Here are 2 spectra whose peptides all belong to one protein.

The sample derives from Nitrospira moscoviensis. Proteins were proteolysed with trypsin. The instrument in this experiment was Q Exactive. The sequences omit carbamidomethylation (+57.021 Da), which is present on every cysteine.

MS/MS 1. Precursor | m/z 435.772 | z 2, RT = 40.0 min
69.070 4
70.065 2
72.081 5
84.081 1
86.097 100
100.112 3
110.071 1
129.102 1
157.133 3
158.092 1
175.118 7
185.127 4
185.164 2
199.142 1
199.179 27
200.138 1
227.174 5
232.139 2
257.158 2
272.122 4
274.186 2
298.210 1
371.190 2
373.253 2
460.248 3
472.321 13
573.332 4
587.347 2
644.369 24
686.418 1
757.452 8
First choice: ILGDVVVR
How sure: 0.99
Lower-ranked matches: none
Fragment ions: imm V 72.081 | imm L/I 86.097 | y_1-NH3 158.092 | y_1 175.118 | int(VV) 199.142 | a_2 199.179 | b_2 227.174 | y_2-NH3 257.158 | int(GDV) 272.122 | y_2 274.186 | int(VVV) 298.210 | int(GDVV) 371.190 | y_3 373.253 | y_4 472.321 | y_5 587.347 | y_6 644.369 | y_7 757.452

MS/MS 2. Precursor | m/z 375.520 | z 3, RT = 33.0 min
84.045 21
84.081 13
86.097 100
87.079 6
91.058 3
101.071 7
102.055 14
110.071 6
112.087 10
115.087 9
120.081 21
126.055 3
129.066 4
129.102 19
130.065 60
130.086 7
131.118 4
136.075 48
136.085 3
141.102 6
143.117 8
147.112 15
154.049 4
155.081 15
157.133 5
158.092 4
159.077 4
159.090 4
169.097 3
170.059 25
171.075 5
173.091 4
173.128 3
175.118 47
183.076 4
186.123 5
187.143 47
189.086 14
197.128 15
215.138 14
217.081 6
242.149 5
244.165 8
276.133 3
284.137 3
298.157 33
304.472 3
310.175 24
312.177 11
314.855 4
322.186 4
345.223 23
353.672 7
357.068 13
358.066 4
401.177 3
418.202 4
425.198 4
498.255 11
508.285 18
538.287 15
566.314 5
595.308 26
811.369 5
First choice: EALSEPWHR
How sure: 0.99
Lower-ranked matches: none
Fragment ions: imm E-H2O 84.045 | imm L/I 86.097 | a_1 102.055 | imm H 110.071 | imm R-NH3 112.087 | y_1-NH3 158.092 | imm W 159.090 | a_2 173.091 | y_1 175.118 | b_2-H2O 183.076 | y_4^2 298.157 | y_2 312.177 | y_5-H2O^2 353.672 | y_3 498.255 | y_4 595.308

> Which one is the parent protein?
2Fe-2S ferredoxin (fdx, A0A0K2GIL7).

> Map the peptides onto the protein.
EALSEPWHR (71-79), ILGDVVVR (86-93).

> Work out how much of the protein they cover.
That is 17 of 115 residues, so 15%.